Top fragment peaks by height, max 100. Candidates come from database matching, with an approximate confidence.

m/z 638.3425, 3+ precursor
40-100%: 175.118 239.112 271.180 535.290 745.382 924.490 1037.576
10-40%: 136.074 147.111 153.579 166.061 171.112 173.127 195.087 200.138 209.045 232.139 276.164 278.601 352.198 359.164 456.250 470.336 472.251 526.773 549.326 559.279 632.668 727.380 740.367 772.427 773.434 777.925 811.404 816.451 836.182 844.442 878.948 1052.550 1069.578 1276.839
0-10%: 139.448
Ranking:
1. RSDISVSVPSNTEPLRR: very strong
Modified residues: none | Elemental formula: C79H137N27O28 | Theoretical neutral mass: 1912.0126 Da | Precursor error: -3.6 ppm | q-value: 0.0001 | From protein: Lipoprotein (NITMOv2_0841, A0A0K2G8H7) | Protein positions: 76-92 | Protein's organism: Nitrospira moscoviensis
What each peak is: 175.12 (y1), 271.18 (y4(2+)), 359.16 (b3), 472.25 (b4), 526.77 (y9-NH3(2+)), 535.29 (y9(2+)), 559.28 (b5), 632.67 (parent-NH3(3+)), 727.38 (b7-H2O), 745.38 (b7), 777.93 (y14(2+)), 816.45 (a8), 844.44 (b8), 878.95 (y16(2+)), 924.49 (b9-NH3), 1052.55 (y9-NH3), 1069.58 (y9)

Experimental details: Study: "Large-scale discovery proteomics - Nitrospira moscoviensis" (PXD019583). The sample was sourced from Nitrospira moscoviensis. Experimental condition: run type: fraction series; strain: M-1; genome: NZ_CP011801.1; material: cells; medium: NOB mineral salts medium with nitrite; setting: membrane bioreactor, steady state; extract: soluble protein fraction, high pH reversed-phase fractionated; fraction: high pH fraction 4. Protein cleavage by trypsin. Instrument = Q Exactive.